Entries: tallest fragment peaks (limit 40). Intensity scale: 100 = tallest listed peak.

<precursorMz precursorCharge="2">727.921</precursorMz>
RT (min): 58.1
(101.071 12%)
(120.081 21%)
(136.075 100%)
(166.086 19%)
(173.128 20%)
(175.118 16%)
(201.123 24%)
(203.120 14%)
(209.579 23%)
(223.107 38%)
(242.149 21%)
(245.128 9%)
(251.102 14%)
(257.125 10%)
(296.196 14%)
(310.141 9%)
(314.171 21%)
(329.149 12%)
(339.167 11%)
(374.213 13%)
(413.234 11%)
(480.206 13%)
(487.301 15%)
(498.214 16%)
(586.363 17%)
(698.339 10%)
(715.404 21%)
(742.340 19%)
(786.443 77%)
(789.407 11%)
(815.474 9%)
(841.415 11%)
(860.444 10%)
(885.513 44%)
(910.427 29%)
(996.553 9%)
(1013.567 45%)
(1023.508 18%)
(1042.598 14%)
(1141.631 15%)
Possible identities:
* LSLQQVAEVLAGAR (very strong)
Modifications: none; Molecular formula: C63H111N19O20; Monoisotopic mass: 1453.8253 Da; Backbone bonds with an ion: 10 of 13; Observed mass: 1453.827 Da
Peak annotations: y1 (175.12); y4 (374.21); y5 (487.30); y6 (586.36); y7 (715.40); y8 (786.44); y9 (885.51); y10 (1013.57); y11 (1141.63); b2 (201.12); y10-17 (996.55); b3-18 (296.20); a2 (173.13); int LAG (242.15); immonium Q (101.07)

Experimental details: Digestion of the proteins employed trypsin. Note that the instrument was Q Exactive HF.